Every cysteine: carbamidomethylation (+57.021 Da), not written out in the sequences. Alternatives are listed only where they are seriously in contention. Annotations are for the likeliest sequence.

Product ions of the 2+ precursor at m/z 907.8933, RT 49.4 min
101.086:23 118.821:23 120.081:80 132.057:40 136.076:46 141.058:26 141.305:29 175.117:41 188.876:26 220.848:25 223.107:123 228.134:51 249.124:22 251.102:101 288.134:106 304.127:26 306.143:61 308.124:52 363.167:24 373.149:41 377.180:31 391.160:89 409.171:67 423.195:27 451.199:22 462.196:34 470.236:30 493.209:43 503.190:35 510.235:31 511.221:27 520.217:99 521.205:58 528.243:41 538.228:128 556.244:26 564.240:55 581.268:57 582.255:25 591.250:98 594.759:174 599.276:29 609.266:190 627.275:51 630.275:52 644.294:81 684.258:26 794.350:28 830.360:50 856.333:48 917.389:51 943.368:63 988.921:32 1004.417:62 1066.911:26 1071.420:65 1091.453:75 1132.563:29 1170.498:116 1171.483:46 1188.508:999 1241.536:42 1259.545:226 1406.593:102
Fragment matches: {"470.236": "y4", "644.294": "y6 +SS", "830.360": "y8 +GE", "917.389": "y9 +S", "1004.417": "y10 +S", "1091.453": "y11 +S", "1188.508": "y12 +P", "594.759": "y12^2", "1259.545": "y13 +A", "630.275": "y13^2", "1406.593": "y14 +F", "251.102": "b2 +SY", "308.124": "b3 +G", "409.171": "b4 +T", "556.244": "b5 +F", "627.275": "b6 +A", "1171.483": "b12", "228.134": "y2-18", "1170.498": "y12-18", "1241.536": "y13-18", "391.160": "b4-18", "538.228": "b5-18", "609.266": "b6-18", "223.107": "a2", "528.243": "a5", "599.276": "a6", "249.124": "TF internal", "288.134": "GTF-18 internal", "306.143": "GTF internal", "377.180": "GTFA internal", "120.081": "imm. F", "136.076": "imm. Y"}
Leading candidate: SYGTFAPSSSGESSHSQV 99%
Calculated monoisotopic mass: 1813.7755 Da | Mass error: -1.9 ppm | Intensity explained: 73% | Backbone bonds with an ion: 11 of 17 | Neutral mass: 1813.772 Da | Order taken from the database: S1-Y2, G11-E12, H15-V18

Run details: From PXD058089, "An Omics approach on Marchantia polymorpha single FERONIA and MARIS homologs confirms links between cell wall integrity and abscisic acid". Sample organism: Marchantia polymorpha. Conditions of this sample: run type: fraction series; material: thallus with rhizoids; pooled conditions: Tak-1, Tak-2, Mpfer-1, Mpmri-1; extract: strong cation exchange fractionation; fraction: SCX fraction 5. Peptides were generated by digestion with trypsin. The mass spectrometer used was Q Exactive Plus, with HCD as the fragmentation method.